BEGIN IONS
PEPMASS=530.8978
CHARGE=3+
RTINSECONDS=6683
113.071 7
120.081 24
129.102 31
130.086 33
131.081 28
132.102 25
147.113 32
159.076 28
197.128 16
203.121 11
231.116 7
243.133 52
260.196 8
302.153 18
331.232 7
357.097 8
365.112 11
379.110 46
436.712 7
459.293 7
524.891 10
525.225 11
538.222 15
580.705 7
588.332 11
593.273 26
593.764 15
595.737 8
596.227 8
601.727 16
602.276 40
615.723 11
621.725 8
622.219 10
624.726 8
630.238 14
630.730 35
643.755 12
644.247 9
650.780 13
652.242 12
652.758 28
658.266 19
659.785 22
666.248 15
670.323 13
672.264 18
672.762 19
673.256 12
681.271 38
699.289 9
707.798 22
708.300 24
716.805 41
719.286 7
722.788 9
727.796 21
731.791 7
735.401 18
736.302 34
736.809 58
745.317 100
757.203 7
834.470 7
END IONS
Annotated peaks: 745.317 is y13++, 736.809 is y13-NH3++, 716.805 is y12++, 602.276 is y10++, 736.302 is y13-H2O++, 130.086 is y1-NH3+, 147.113 is y1+, 129.102 is y1-H2O+, 131.081 is a2+, 159.076 is b2+, 593.273 is y10-H2O++, 120.081 is immonium F, 708.300 is y12-NH3++, 707.798 is y12-H2O++, 659.785 is y11++, 735.401 is y6+, 593.764 is y10-NH3++, 650.780 is y11-H2O++, 588.332 is y5+, 525.225 is precursor-NH3+++, 524.891 is precursor-H2O+++, 260.196 is y2+, 757.203 is b7+, 459.293 is y4+, 331.232 is y3+, 834.470 is y7+
Peptide: TGNDAMEVFEQALK, carrying a calcium ion in place of two protons (+37.947 Da) at an undetermined site
Assignment confidence: 90%
From protein: Small ribosomal subunit protein uS7 (rpsG, A0ABN3ZGN3)
Location: 54-67
Measured neutral mass: 1589.672 Da

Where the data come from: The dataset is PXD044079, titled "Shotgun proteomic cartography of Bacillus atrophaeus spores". The specimen is from Bacillus atrophaeus ATCC 9372. Recorded for this sample: strain: ATCC 9372; material: spores; extract: SDS-PAGE single band, trypsin digest. Proteins were cut into peptides with trypsin. Spectra were acquired on Q Exactive HF.